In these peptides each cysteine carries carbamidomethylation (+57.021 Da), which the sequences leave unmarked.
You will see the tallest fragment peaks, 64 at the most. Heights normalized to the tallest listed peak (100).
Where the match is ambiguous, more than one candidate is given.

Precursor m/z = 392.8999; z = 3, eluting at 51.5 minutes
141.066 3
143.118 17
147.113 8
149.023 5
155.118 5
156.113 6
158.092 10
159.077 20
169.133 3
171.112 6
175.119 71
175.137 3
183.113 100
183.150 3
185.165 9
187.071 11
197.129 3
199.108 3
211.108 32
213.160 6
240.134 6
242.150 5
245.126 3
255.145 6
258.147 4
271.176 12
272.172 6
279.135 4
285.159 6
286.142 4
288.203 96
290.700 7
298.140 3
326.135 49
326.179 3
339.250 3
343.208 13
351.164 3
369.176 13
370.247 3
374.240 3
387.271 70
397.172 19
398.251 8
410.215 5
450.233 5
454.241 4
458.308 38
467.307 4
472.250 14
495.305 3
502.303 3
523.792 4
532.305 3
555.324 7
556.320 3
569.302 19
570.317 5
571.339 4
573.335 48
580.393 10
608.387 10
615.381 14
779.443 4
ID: LQRPLPEAPR (almost certain, 99%)
Monoisotopic mass: 1175.6775 Da
Precursor mass error: +0.3 ppm
Explained intensity: 23%
Backbone bonds with an ion: 9 of 9
Protein match: Peroxisomal leader peptide-processing protease (Tysnd1, F7FC90)
Position in protein: 555-564
Protein's organism: Rattus norvegicus
Neutral mass: 1175.678 Da
Order not shown by the fragments: none
Ion assignments: y_1-17 (158.092), y_1 (175.119), b_2 (242.150), y_2-17 (255.145), y_2 (272.172), y_5^2 (285.159), int. PEA (298.140), y_3-17 (326.179), y_3 (343.208), b_3 (398.251), y_4-18 (454.241), a_4 (467.307), y_4 (472.250), b_4 (495.305), y_9-17^2 (523.792), y_9^2 (532.305), y_5 (569.302), a_5 (580.393), b_5 (608.387), y_7 (779.443)

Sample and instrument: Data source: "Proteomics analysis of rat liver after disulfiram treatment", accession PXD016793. Sample origin: Rattus norvegicus. Sample conditions: strain: Sprague-Dawley; material: liver; treatment: none (standard diet alone); dose: 0 mg/kg body weight; medium: standard diet; time: 12 weeks. Digestion: trypsin. For these measurements the instrument was Q Exactive and fragmentation was done by HCD.